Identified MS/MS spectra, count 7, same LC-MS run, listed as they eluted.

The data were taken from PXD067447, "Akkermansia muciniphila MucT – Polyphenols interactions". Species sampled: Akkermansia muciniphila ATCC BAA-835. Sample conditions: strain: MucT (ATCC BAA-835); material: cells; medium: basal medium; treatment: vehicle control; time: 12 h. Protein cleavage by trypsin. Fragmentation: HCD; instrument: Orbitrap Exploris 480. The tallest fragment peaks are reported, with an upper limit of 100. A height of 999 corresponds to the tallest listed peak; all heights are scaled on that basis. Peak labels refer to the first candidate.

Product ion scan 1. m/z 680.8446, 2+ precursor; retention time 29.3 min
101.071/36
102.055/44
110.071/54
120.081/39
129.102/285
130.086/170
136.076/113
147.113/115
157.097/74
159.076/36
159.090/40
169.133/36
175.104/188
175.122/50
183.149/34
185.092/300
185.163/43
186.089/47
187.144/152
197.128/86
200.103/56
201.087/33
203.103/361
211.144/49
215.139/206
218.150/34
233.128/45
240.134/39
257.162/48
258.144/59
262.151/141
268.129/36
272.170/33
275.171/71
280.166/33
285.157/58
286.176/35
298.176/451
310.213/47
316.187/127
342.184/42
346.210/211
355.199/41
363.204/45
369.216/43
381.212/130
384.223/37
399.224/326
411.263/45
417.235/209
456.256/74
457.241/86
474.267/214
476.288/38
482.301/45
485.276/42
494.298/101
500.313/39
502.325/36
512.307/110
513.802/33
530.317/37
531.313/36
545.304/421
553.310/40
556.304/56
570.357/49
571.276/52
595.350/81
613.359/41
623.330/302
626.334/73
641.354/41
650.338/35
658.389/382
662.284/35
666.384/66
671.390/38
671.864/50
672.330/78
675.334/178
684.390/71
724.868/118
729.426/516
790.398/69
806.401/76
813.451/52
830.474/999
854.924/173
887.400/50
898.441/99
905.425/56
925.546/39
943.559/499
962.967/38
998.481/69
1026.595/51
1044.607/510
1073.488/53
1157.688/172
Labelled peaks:
623.330: y(10)++
672.330: precursor-NH3++
456.256: b(4)
790.398: y(6)
905.425: y(7)
1073.488: b(9)
571.276: b(5)
887.400: b(8)
175.122: y(1)
159.090: imm(W)
101.071: imm(Q)
159.076: a(2)
531.313: y(4)
Proposed sequence: DALRDQMGWIR - probable
Precursor error: +2.1 ppm; Backbone bonds with an ion: 7 of 10
Another precursor seems to contribute: TTLTLTAIAQAQK [z=2] - y(1) 147.113, b(2) 203.103, y(2) 275.171, b(3) 316.187, y(3) 346.210, b(4) 417.235, y(4) 474.267, b(5) 530.317, y(5) 545.304, y(6) 658.389, y(7) 729.426, y(8) 830.474, y(9) 943.559, y(10) 1044.607, y(11) 1157.688

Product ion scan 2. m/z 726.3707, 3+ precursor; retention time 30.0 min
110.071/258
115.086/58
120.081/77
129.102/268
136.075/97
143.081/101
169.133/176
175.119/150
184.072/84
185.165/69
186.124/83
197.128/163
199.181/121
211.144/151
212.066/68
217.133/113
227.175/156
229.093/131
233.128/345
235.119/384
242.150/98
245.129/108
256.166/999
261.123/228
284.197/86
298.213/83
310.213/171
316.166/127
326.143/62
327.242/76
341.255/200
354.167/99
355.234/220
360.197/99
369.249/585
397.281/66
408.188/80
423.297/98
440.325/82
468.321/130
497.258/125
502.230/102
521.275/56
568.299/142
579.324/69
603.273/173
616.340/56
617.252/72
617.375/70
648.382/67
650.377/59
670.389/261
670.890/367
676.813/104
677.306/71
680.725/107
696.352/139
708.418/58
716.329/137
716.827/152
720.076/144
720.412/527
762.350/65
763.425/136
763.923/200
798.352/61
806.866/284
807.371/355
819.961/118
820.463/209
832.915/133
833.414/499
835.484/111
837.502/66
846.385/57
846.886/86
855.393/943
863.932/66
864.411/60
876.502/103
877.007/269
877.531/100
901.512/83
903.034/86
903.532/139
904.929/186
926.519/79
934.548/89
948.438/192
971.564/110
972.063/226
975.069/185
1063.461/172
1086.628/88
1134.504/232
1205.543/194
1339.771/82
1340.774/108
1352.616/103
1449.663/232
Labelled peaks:
256.166: b(3)
855.393: y(15)++
369.249: b(4)
833.414: y(7)
807.371: y(14)++ iso1
233.128: int(PY-CO)
806.866: y(14)++
110.071: imm(H)
1449.663: y(13)
1134.504: y(10)
261.123: int(PY)
341.255: a(4)
1205.543: y(11)
948.438: y(8)
904.929: y(16)++
169.133: int(VP-CO)
603.273: y(11)++
1063.461: y(9)
310.213: int(LVP)
197.128: int(VP)
227.175: int(LL)
716.827: y(13)-NH3++
175.119: y(1)
568.299: y(5)
696.352: y(6)
716.329: y(13)-H2O++
468.321: b(5)
316.166: int(PFA)
497.258: y(4)
199.181: int(LL-CO)
217.133: int(PF-CO)
245.129: int(PF)
676.813: y(12)++
1352.616: y(12)
502.230: int(PFAAD)
143.081: b(2)
360.197: y(3)
423.297: int(LLVP)
136.075: imm(Y)
846.886: y(15)-NH3++
298.213: int(ALL)
440.325: a(5)
120.081: imm(F)
397.281: int(ALLV)
798.352: y(14)-NH3++
115.086: a(2)
846.385: y(15)-H2O++
Proposed sequence: AALLVPYPFAADDHQAHNAR - secure
Precursor error: +4.1 ppm; Backbone bonds with an ion: 17 of 19; Protein: UDP-N-acetylglucosamine--N-acetylmuramyl-(pentapeptide) pyrophosphoryl-undecaprenol N-acetylglucosamine transferase (murG, B2UPW1); Organism: Akkermansia muciniphila

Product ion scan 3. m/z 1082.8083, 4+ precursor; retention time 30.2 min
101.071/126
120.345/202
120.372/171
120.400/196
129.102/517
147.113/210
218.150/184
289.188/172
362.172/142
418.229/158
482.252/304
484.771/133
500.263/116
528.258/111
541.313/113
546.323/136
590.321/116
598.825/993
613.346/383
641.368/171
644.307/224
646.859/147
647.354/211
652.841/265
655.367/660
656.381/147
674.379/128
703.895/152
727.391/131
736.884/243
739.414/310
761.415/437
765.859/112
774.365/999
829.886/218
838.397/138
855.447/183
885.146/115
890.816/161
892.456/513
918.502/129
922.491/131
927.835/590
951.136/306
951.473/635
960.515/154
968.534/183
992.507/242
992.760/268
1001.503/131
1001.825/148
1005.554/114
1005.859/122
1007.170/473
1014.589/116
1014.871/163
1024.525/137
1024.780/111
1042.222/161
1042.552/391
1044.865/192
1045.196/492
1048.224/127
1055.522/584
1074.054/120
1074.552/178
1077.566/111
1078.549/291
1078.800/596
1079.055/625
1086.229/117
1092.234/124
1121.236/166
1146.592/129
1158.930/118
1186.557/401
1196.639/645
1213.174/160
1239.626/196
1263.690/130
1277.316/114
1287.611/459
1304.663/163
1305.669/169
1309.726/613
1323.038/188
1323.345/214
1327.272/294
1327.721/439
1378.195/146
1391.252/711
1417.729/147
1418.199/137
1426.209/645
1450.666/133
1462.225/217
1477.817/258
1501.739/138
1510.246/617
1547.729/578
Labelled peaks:
774.365: y(13)++
598.825: b(10)++
1391.252: b(25)++
655.367: b(11)++
1196.639: b(10)
1426.209: y(25)++
951.473: y(25)+++ iso1
1079.055: precursor-NH3++++ iso2
1510.246: y(27)++
1309.726: b(11)
1078.800: precursor-NH3++++ iso1
927.835: b(25)+++
1055.522: y(9)
1547.729: y(13)
129.102: y(1)-H2O
892.456: y(8)
1045.196: y(28)+++ iso1
1007.170: y(27)+++
1287.611: y(11)
761.415: y(7)
1186.557: y(10)
613.346: b(5)
739.414: b(13)++
951.136: y(25)+++
482.252: b(4)-H2O
1078.549: precursor-NH3++++
1477.817: b(13)
644.307: y(11)++
829.886: y(14)-NH3++
147.113: y(1)
1044.865: y(28)+++
218.150: y(2)
968.534: b(8)
855.447: b(7)
289.188: y(3)
418.229: y(4)
703.895: b(12)++
646.859: b(11)-NH3++
656.381: y(6)-H2O
362.172: int(PYT)
838.397: y(14)++
1501.739: y(27)-NH3++
546.323: y(5)
484.771: b(8)++
1450.666: y(12)
727.391: b(6)
674.379: y(6)
1048.224: b(28)+++
101.071: imm(Q)
500.263: b(4)
885.146: b(24)+++
541.313: b(9)++
765.859: y(13)-NH3++
528.258: y(9)++
Proposed sequence: SFKHLNQLLDLPAPGGTHRIEVTQQPYTMYMSQKEAAK - secure
Precursor error: +3.7 ppm; Backbone bonds with an ion: 24 of 37; Protein: Trypsin-like protein serine protease typically periplasmic contain C-terminal PDZ domain-like protein (Amuc_0670, B2UPX2); Organism: Akkermansia muciniphila

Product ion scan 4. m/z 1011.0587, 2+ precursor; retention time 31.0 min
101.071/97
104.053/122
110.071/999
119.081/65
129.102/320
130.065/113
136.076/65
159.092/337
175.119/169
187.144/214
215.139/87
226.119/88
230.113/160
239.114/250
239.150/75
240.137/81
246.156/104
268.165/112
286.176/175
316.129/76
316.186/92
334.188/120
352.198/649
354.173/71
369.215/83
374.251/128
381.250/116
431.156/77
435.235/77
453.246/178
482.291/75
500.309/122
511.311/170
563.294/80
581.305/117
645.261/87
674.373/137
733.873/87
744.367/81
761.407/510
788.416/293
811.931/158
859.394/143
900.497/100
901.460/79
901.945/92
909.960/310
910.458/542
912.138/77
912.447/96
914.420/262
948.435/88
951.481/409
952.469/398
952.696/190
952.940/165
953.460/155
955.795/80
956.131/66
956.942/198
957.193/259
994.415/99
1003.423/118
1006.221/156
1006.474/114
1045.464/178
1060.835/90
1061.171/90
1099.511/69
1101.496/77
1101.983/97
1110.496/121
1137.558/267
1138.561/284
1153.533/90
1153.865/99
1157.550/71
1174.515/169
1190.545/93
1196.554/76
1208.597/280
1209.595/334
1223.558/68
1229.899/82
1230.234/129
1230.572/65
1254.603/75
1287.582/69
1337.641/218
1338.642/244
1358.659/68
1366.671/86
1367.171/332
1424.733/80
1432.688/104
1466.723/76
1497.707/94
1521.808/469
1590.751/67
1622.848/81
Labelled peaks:
761.407: y(14)++
1521.808: y(14)
159.092: imm(W)
129.102: y(1)-H2O
286.176: b(3)
811.931: y(15)++
500.309: b(5)
381.250: b(4)-H2O
268.165: b(3)-H2O
900.497: y(8)
101.071: imm(Q)
1622.848: y(15)
Proposed sequence: AITITPGPIQEGPWGKVEK - probable
Precursor error: +1.7 ppm; Backbone bonds with an ion: 4 of 18; Protein: NADH-quinone oxidoreductase subunit I (nuoI, B2ULY5); Organism: Akkermansia muciniphila
Another precursor seems to contribute: TLHTQYDWEMPEWVRMDPQQKEAWYNYHKAR [z=4] - y(1) 175.119, b(2) 215.139, y(2) 246.156, b(3) 352.198, y(3) 374.251, b(4) 453.246, y(4) 511.311, b(5) 581.305, y(5) 674.373, b(6) 744.367, y(6) 788.416, b(7) 859.394, y(7) 951.481, y(8) 1137.558, b(9) 1174.515, y(9) 1208.597, y(10) 1337.641

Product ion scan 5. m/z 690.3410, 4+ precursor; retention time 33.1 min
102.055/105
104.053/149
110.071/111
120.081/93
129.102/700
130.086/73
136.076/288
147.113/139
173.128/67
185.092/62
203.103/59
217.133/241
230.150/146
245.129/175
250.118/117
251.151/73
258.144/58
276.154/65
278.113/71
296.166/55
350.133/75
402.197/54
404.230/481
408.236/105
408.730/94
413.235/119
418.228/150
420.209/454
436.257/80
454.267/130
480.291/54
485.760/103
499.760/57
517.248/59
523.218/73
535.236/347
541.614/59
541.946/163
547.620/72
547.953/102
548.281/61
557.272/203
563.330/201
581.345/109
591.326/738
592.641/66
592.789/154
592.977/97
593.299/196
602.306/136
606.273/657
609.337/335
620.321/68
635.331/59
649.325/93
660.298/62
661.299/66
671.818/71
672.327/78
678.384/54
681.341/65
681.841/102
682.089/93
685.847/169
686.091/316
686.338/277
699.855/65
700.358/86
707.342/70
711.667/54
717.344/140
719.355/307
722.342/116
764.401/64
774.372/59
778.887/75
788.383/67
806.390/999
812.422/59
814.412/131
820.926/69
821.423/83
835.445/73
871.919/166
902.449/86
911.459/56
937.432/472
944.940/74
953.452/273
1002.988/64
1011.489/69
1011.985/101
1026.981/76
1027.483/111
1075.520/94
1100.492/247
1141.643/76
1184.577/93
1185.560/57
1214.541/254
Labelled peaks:
806.390: y(8)
591.326: b(5)-H2O
129.102: y(1)-H2O
606.273: y(6)
937.432: y(9)
420.209: y(4)
535.236: y(5)
609.337: b(5)
686.091: precursor-NH3++++
719.355: y(7)
136.076: imm(Y)
686.338: precursor-NH3++++ iso1
953.452: y(17)++
1214.541: y(11)
1100.492: y(10)
217.133: int(PF-CO)
557.272: b(9)-H2O++
245.129: int(PF)
685.847: precursor-H2O++++
871.919: y(16)++
592.789: b(10)-H2O++
418.228: b(7)-H2O++
104.053: imm(M)
230.150: int(TK)
717.344: y(19)+++
147.113: y(1)
814.412: y(15)++
454.267: b(4)-H2O
250.118: int(NY-CO)
722.342: y(13)++
110.071: imm(H)
1027.483: y(18)++ iso1
581.345: a(5)
102.055: a(1)
1011.985: b(17)-NH3++
1075.520: y(19)++
1184.577: b(10)-H2O
120.081: imm(F)
649.325: b(11)-H2O++
902.449: b(15)-H2O++
700.358: b(12)-NH3++
821.423: b(14)-NH3++
1026.981: y(18)++
778.887: y(14)++
350.133: int(YDA)
944.940: y(17)-NH3++
835.445: b(7)-H2O
523.218: int(PFYD)
130.086: y(1)-NH3
251.151: int(IH)
278.113: int(NY)
671.818: y(12)++
707.342: int(PFYDAL)
820.926: b(14)-H2O++
1011.489: b(17)-H2O++
788.383: y(8)-H2O
699.855: b(12)-H2O++
276.154: y(2)
764.401: b(13)-NH3++
203.103: a(2)
258.144: y(2)-H2O
499.760: b(8)-H2O++
1185.560: b(10)-NH3
911.459: b(15)++
296.166: b(5)-H2O++
480.291: int(TKIH)
402.197: y(4)-H2O
Proposed sequence: ETKIHPFYDALTKNYMSLADGSEK - secure
Precursor error: +1.1 ppm; Backbone bonds with an ion: 18 of 23; Protein: Uncharacterized protein (Amuc_2112, B2UPP3); Organism: Akkermansia muciniphila

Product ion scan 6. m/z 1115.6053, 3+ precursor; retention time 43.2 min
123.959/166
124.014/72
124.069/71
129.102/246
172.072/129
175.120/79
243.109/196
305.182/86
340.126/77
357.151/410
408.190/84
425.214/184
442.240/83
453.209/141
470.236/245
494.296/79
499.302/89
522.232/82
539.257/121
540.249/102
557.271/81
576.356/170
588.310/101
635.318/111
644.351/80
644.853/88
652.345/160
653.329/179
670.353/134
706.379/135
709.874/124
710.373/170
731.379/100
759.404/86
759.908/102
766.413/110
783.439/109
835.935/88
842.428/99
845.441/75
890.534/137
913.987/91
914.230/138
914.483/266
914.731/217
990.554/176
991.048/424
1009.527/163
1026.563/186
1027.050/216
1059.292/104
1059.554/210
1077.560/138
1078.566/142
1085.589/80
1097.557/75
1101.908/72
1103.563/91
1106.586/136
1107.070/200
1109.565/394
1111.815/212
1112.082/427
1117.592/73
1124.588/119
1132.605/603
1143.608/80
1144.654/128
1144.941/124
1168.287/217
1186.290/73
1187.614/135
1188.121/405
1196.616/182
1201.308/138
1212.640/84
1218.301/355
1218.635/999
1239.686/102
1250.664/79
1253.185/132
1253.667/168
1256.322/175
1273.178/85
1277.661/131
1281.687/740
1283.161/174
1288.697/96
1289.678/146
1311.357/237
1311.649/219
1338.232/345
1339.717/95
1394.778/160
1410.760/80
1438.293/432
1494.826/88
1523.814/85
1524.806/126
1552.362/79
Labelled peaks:
1281.687: y(22)++
1132.605: y(19)++
1438.293: y(25)++
357.151: b(4)
1188.121: y(20)-NH3++
1338.232: y(23)++
129.102: y(1)-H2O
470.236: b(5)
243.109: b(3)
1026.563: y(17)++
1196.616: y(20)++
653.329: b(7)-NH3
576.356: y(5)
652.345: b(7)-H2O
1394.778: y(24)++
453.209: b(5)-NH3
890.534: y(7)
1187.614: y(20)-H2O++
670.353: b(7)
1253.185: y(21)++
172.072: b(2)
539.257: b(6)-H2O
766.413: b(8)-NH3
783.439: b(8)
540.249: b(6)-NH3
1494.826: y(26)++
1273.178: y(22)-NH3++
442.240: a(5)
557.271: b(6)
340.126: b(4)-NH3
Proposed sequence: NGANISLLGIQPDGSSIEWNKFIWKGLKMK - probable
Precursor error: +5.7 ppm; Backbone bonds with an ion: 13 of 29; Protein: L-threonine 3-dehydrogenase (tdh, B2UMC7); Organism: Akkermansia muciniphila

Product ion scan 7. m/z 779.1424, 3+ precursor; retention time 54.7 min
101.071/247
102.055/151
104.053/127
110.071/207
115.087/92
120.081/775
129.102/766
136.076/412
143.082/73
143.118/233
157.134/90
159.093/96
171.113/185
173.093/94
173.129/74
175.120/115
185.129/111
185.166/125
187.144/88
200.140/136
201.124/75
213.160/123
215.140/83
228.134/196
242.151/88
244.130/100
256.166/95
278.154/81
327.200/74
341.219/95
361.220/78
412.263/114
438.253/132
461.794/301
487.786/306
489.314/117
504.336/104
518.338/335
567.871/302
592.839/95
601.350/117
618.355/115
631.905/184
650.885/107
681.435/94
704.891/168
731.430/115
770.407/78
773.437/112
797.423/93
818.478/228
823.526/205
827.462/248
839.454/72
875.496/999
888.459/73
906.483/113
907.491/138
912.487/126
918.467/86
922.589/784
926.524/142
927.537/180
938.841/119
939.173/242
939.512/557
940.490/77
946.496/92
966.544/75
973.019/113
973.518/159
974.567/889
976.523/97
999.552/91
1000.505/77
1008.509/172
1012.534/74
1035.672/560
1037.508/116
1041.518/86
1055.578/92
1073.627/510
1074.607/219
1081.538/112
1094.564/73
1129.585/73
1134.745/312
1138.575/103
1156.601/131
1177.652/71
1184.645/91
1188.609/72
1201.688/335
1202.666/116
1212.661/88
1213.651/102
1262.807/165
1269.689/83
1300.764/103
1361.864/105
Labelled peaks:
875.496: y(8)
974.567: y(9)
922.589: b(9)
1035.672: b(10)
1073.627: y(10)
518.338: b(10)++
1201.688: y(11)
1134.745: b(11)
487.786: y(9)++
567.871: b(11)++
461.794: b(9)++
101.071: imm(Q)
143.118: int(AV-CO)
818.478: y(7)
823.526: b(8)
228.134: int(LN)
171.113: int(AV)
631.905: b(12)++
1262.807: b(12)
102.055: imm(E)
200.140: int(LN-CO)
438.253: y(8)++
185.166: int(VI-CO)
213.160: int(VI)
489.314: y(4)
601.350: y(11)++
618.355: y(5)
731.430: y(6)
175.120: y(1)
412.263: b(8)++
185.129: int(AI)
650.885: y(12)++
1361.864: b(13)
1300.764: y(12)
244.130: int(VGS)
256.166: b(3)
341.219: int(ILN)
592.839: y(11)-NH3++
681.435: b(13)++
115.087: a(2)
157.134: int(AI-CO)
361.220: y(3)
201.124: int(SL)
173.129: int(SL-CO)
143.082: b(2)
Proposed sequence: AAILNRLAVIVQVVGSLEKVSR - secure
Precursor error: -2.5 ppm; Backbone bonds with an ion: 15 of 21; Protein: Endoribonuclease L-PSP (Amuc_1705, B2UMG7); Organism: Akkermansia muciniphila